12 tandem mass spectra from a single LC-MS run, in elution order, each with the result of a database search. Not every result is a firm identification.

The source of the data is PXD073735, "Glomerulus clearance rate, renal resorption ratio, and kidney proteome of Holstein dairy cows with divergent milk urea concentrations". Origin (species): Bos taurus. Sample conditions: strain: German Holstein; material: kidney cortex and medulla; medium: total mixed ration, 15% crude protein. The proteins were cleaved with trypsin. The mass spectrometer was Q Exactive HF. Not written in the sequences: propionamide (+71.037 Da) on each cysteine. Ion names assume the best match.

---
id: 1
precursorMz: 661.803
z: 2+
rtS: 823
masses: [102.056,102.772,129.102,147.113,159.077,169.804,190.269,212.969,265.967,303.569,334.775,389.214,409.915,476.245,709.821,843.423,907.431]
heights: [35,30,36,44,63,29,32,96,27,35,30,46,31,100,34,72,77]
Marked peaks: 147.113: y1+ | 389.214: y4+ | 476.245: y5+ | 907.431: y9+ | 159.077: b2+ | 129.102: y1-H2O+ | 102.056: Imm-E
Interpretation: TGEQGM[Oxidation]NLSGGQK
Posterior probability: 0.90

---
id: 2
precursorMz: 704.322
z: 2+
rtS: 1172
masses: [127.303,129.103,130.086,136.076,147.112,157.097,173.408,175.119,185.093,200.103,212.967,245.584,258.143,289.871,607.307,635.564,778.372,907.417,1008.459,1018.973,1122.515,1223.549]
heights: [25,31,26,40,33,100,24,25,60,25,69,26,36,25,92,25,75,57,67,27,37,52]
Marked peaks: 147.112: y1+ | 607.307: y5+ | 778.372: y7+ | 907.417: y8+ | 1008.459: y9+ | 1122.515: y10+ | 1223.549: y11+ | 185.093: b2+ | 129.103: y1-H2O+ | 130.086: y1-NH3+ | 157.097: a2+ | 258.143: a3+ | 136.076: Imm-Y
Interpretation: SPTNTEGNPAYEK
Posterior probability: 0.99

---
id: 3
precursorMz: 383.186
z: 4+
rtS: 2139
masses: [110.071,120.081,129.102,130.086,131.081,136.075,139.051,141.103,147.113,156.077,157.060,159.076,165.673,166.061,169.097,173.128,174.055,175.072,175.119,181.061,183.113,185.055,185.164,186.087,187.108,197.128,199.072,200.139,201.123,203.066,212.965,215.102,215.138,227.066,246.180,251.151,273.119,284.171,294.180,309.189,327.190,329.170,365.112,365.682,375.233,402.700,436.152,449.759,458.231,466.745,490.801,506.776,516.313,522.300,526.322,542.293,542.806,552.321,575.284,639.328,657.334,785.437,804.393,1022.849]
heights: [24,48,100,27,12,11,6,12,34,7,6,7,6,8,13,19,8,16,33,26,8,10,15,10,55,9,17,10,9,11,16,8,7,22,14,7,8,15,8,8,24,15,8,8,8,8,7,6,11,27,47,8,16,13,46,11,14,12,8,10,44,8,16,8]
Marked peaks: 147.113: y1+ | 284.171: y2+ | 657.334: y5+ | 329.170: y5++ | 785.437: y6+ | 449.759: y7++ | 506.776: y8++ | 542.293: y9++ | 129.102: y1-H2O+ | 130.086: y1-NH3+ | 639.328: y5-H2O+ | 227.066: b2-H2O+ | 273.119: SAN internal | 110.071: Imm-H | 120.081: Imm-F
Interpretation: EDDSANLKPFEHK
Posterior probability: 0.99

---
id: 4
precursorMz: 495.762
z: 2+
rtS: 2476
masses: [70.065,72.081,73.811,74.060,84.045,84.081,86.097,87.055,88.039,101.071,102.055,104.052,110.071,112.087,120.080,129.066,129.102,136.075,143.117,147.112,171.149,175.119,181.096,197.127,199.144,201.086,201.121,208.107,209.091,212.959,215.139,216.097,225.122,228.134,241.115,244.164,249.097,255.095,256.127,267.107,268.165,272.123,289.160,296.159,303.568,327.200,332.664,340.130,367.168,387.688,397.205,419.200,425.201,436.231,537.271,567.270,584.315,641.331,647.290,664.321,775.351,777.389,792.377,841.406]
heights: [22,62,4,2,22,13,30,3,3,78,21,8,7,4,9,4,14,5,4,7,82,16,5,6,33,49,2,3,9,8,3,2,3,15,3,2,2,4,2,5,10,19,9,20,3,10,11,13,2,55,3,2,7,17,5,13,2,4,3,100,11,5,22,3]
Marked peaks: 175.119: y1+ | 289.160: y2+ | 436.231: y3+ | 567.270: y4+ | 664.321: y5+ | 332.664: y5++ | 792.377: y6+ | 199.144: b2+ | 327.200: b3+ | 419.200: y3-NH3+ | 647.290: y5-NH3+ | 775.351: y6-NH3+ | 171.149: a2+ | 228.134: VQ internal | 70.065: Imm-P | 72.081: Imm-V | 84.045: Imm-Q-NH3 | 87.055: Imm-N | 101.071: Imm-Q | 104.052: Imm-M | 112.087: Imm-R-NH3 | 120.080: Imm-F
Interpretation: VVQPMFNR
Posterior probability: 0.99

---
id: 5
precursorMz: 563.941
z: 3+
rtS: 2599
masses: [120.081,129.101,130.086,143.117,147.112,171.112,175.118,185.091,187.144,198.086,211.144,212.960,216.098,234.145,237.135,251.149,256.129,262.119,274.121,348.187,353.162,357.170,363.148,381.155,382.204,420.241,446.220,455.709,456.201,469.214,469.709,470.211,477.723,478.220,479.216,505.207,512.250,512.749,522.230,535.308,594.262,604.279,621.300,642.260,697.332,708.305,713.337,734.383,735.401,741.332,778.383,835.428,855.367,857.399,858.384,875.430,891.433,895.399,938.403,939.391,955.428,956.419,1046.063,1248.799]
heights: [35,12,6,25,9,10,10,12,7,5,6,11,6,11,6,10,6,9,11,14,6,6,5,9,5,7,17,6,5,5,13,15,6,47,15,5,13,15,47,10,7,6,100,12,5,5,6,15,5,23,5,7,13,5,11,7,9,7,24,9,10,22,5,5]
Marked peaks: 147.112: y1+ | 234.145: y2+ | 348.187: y3+ | 522.230: y4+ | 621.300: y5+ | 734.383: y6+ | 835.428: y7+ | 262.119: b2+ | 470.211: b4+ | 642.260: b6+ | 741.332: b7+ | 855.367: b8+ | 956.419: b9+ | 129.101: y1-H2O+ | 130.086: y1-NH3+ | 505.207: y4-NH3+ | 604.279: y5-NH3+ | 938.403: b9-H2O+ | 939.391: b9-NH3+ | 469.709: b9-H2O++ | 713.337: a7+ | 198.086: NT-H2O internal | 216.098: NT internal | 274.121: VC internal | 120.081: Imm-F
Interpretation: FNAHGDVNTIVCNSK
Posterior probability: 0.99

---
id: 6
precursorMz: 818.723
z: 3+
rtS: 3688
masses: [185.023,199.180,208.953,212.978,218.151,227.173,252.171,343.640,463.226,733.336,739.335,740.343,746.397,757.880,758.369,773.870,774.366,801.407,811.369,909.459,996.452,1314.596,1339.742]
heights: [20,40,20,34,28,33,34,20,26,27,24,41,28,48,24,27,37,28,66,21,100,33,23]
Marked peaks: 218.151: y2+ | 463.226: y4+ | 740.343: y6+ | 811.369: y7+ | 996.452: y9+ | 1314.596: y12+ | 739.335: y13++ | 227.173: b2+ | 199.180: a2+
Interpretation: IIM[Oxidation]TSSASGIYGNFGQANYCAAK
Posterior probability: 0.90

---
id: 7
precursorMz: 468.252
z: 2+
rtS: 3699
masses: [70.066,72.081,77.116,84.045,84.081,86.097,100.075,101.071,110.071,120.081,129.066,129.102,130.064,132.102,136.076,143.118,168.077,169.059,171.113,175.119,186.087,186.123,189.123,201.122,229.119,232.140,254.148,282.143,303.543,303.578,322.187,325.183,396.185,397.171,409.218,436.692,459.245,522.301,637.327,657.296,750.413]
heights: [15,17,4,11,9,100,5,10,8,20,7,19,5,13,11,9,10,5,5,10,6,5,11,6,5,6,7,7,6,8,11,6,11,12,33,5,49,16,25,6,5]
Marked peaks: 175.119: y1+ | 322.187: y2+ | 409.218: y3+ | 522.301: y4+ | 637.327: y5+ | 750.413: y6+ | 186.087: b2+ | 168.077: b2-H2O+ | 169.059: b2-NH3+ | 282.143: b3-NH3+ | 396.185: b4-H2O+ | 397.171: b4-NH3+ | 101.071: a1+ | 459.245: precursor-H2O++ | 143.118: GL-CO internal | 171.113: GL internal | 201.122: LS internal | 229.119: LD internal | 84.045: Imm-Q-NH3 | 86.097: Imm-L/I | 120.081: Imm-F
Interpretation: QGLDLSFR
Posterior probability: 0.99

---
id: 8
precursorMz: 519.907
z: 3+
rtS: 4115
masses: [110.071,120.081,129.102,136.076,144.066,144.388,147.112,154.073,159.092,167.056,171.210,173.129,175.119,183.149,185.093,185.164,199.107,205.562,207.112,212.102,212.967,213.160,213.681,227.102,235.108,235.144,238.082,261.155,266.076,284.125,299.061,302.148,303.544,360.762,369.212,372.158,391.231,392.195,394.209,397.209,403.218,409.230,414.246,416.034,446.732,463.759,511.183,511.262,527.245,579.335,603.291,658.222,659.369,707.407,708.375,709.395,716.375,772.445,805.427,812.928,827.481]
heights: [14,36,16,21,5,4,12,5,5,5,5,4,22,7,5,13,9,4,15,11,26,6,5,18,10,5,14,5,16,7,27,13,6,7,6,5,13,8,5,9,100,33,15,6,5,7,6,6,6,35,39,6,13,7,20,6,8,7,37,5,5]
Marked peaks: 147.112: y1+ | 261.155: y2+ | 392.195: y3+ | 603.291: y5+ | 302.148: y5++ | 716.375: y6+ | 394.209: y7++ | 511.183: b4+ | 658.222: b5+ | 129.102: y1-H2O+ | 120.081: Imm-F
Interpretation: DTFM[Oxidation]M[Oxidation]IALPNMNK
Posterior probability: 0.99

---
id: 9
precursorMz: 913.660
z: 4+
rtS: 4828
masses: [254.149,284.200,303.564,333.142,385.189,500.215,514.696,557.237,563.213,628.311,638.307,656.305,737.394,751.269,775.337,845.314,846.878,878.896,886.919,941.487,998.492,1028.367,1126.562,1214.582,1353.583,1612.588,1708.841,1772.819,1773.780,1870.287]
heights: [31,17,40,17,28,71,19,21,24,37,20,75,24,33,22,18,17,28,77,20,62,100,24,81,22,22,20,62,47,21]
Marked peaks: 737.394: y7+ | 941.487: y9+ | 998.492: y10+ | 1126.562: y11+ | 1772.819: y17+ | 886.919: y17++ | 1214.582: y24++ | 751.269: b6+ | 1028.367: b8+ | 1708.841: y17-CH4SO+ | 333.142: a2+ | 254.149: VPG internal | 385.189: PGVM internal | 500.215: PGVMD internal | 557.237: PGVMDG internal
Interpretation: CWSSDTYNPVPGVMDGVPSANNYQGGFGTTLM[Oxidation]AK
Posterior probability: 0.60
Alternative assignments: something unlisted (confidence 0.40)

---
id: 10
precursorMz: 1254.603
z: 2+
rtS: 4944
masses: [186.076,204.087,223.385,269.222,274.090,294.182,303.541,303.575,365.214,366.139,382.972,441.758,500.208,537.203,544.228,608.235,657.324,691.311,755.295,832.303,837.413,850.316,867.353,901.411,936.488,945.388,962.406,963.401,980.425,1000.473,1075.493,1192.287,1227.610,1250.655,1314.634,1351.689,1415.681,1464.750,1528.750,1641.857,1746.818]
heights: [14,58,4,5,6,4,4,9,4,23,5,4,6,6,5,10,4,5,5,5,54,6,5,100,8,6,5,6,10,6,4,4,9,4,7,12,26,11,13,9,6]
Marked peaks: 294.182: y2+ | 365.214: y3+ | 657.324: y5+ | 901.411: y7+ | 1000.473: y8+ | 1227.610: y10+ | 1314.634: y11+ | 1415.681: y12+ | 1528.750: y13+ | 1641.857: y14+ | 867.353: b8+ | 980.425: b9+ | 837.413: y7-CH4SO+ | 1351.689: y12-CH4SO+ | 500.208: b5-H2O+ | 850.316: b8-NH3+ | 962.406: b9-H2O+ | 963.401: b9-NH3+ | 1075.493: b10-H2O+ | 537.203: PM[Oxidation]YE internal | 608.235: PM[Oxidation]YEA internal
Interpretation: TSNSQYDALITSNLVPM[Oxidation]YEAFK
Posterior probability: 0.90

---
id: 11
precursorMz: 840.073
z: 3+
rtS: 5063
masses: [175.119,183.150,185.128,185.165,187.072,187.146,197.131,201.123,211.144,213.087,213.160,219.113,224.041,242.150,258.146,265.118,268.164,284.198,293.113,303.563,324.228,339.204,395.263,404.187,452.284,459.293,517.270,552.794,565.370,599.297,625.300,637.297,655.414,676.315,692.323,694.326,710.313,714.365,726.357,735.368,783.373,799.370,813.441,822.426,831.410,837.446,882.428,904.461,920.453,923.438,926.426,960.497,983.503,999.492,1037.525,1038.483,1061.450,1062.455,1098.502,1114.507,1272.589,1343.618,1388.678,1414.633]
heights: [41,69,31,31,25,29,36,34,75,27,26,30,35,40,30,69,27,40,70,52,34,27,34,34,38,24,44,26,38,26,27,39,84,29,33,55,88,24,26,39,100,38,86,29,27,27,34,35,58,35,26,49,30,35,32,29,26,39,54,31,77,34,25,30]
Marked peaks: 625.300: y5+ | 726.357: y6+ | 783.373: y7+ | 882.428: y8+ | 983.503: y9+ | 1098.502: y10+ | 1343.618: y12+ | 1414.633: y13+ | 710.313: b6+ | 920.453: b8+ | 201.123: y2-NH3+ | 258.146: TVG internal | 268.164: GIP internal | 324.228: IPI internal | 395.263: PIIA internal
Interpretation: QM[Oxidation]YTGIPIIAANMDTVGTFEMAK
Posterior probability: 0.80
Alternative assignments: QMYTGIPIIAANM[Oxidation]DTVGTFEMAK (confidence 0.10)
The peaks do not settle the modification site.

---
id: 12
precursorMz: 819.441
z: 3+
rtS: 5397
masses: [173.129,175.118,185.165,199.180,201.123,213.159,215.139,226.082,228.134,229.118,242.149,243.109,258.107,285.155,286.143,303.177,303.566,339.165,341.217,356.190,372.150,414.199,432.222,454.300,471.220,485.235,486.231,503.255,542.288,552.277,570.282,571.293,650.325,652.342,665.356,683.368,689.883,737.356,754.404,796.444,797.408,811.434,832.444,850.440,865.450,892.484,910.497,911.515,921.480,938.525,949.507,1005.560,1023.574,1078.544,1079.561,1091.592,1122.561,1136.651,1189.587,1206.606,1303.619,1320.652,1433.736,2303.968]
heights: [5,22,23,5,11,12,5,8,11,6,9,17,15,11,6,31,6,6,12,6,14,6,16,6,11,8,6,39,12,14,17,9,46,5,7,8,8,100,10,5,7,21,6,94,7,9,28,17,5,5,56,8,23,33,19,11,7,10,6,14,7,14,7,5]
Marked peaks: 175.118: y1+ | 303.177: y2+ | 432.222: y3+ | 503.255: y4+ | 650.325: y5+ | 737.356: y6+ | 850.440: y7+ | 949.507: y8+ | 1078.544: y9+ | 1206.606: y10+ | 1320.652: y11+ | 1433.736: y12+ | 286.143: b3+ | 414.199: b5+ | 471.220: b6+ | 570.282: b7+ | 683.368: b8+ | 811.434: b9+ | 910.497: b10+ | 1023.574: b11+ | 1136.651: b12+ | 486.231: y4-NH3+ | 1189.587: y10-NH3+ | 1303.619: y11-NH3+ | 552.277: b7-H2O+ | 665.356: b8-H2O+ | 892.484: b10-H2O+ | 1005.560: b11-H2O+ | 542.288: a7+ | 173.129: LS-CO internal | 185.165: VL-CO internal | 201.123: LS internal | 213.159: VL internal | 228.134: QV internal | 229.118: EV internal | 242.149: LQ internal | 243.109: NQ internal | 258.107: QE internal | 285.155: GAGV internal | 341.217: VLQ internal | 356.190: LNQ internal | 372.150: NQE internal | 454.300: LQVL internal | 485.235: LNQE internal
Interpretation: LGDGAGVLQVLLNQEVLSFAEQR
Posterior probability: 0.99